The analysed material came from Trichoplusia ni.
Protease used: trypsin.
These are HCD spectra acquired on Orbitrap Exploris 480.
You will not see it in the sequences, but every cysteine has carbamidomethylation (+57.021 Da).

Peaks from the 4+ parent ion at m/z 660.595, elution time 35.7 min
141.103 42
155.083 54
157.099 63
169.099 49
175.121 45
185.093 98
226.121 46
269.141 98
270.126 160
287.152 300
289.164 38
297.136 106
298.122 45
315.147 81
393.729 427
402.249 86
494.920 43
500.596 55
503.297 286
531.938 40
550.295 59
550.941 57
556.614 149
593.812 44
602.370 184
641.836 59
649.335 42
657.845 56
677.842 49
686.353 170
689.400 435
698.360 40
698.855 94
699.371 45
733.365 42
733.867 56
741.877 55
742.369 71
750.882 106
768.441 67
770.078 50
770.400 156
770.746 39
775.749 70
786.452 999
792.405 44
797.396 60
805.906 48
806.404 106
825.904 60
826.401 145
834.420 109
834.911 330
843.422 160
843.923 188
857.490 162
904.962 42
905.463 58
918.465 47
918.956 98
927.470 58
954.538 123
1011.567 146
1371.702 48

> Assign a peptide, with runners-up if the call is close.
QWPARPGLQHQNSQGPAPSVTLNR (99%)

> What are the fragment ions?
786.452 y7, 689.400 y6, 393.729 y7²⁺, 834.911 b15-NH3²⁺, 287.152 a2, 503.297 y4, 843.923 b15²⁺+i, 602.370 y5, 857.490 y8, 843.422 b15²⁺, 1011.567 y10, 954.538 y9, 834.420 b15-H2O²⁺, 750.882 b13²⁺, 297.136 b2-H2O, 806.404 b14-NH3²⁺, 918.956 b17-NH3²⁺, 185.093 int. PS, 698.855 b12-NH3²⁺, 402.249 y3, 315.147 b2, 742.369 b13-NH3²⁺, 775.749 y22³⁺, 768.441 y7-H2O, 157.099 int. PS-CO, 641.836 b11-NH3²⁺, 927.470 b17²⁺, 741.877 b13-H2O²⁺, 155.083 int. PG, 169.099 int. PA, 805.906 b14-H2O²⁺, 918.465 b17-H2O²⁺, 226.121 int. GPA, 175.121 y1, 298.122 b2-NH3, 141.103 int. PA-CO, 698.360 b12-H2O²⁺, 289.164 y2

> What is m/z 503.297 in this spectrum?
m/z 503.297 represents y4, namely the last 4 residues (TLNR), charge 1+.

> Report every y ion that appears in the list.
y1, y2, y3, y4, y5, y6, y7, y8, y9, y10 and y22.

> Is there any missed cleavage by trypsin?
None present.